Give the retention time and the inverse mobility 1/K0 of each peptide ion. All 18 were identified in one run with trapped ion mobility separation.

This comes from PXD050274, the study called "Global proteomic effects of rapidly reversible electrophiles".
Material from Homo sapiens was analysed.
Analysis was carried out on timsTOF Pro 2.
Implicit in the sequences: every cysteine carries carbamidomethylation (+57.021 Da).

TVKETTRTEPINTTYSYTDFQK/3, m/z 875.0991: 27.0 min, 1/K0 0.969
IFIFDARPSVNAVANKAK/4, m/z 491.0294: 32.9 min, 1/K0 0.788
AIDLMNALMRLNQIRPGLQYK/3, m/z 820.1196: 46.2 min, 1/K0 0.984
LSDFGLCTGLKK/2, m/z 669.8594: 29.5 min, 1/K0 0.973
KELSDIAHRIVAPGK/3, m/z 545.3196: 25.3 min, 1/K0 0.822
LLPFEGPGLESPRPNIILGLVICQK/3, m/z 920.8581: 49.5 min, 1/K0 0.989
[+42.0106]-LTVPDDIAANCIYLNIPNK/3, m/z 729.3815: 45.8 min, 1/K0 0.914
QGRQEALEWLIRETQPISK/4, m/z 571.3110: 38.3 min, 1/K0 0.836
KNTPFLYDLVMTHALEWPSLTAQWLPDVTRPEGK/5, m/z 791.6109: 52.6 min, 1/K0 0.967
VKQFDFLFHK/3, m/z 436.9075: 32.5 min, 1/K0 0.717
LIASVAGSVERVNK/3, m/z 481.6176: 25.9 min, 1/K0 0.822
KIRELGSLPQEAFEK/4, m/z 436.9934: 28.3 min, 1/K0 0.776
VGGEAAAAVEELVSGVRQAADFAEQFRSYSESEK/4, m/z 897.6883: 56.0 min, 1/K0 1.039
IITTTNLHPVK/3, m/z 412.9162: 23.4 min, 1/K0 0.731
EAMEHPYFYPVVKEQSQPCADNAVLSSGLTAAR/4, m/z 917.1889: 35.9 min, 1/K0 1.078
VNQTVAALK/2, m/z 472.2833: 21.3 min, 1/K0 0.782
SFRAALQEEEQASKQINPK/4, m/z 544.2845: 27.4 min, 1/K0 0.812
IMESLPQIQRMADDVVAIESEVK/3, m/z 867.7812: 48.9 min, 1/K0 1.080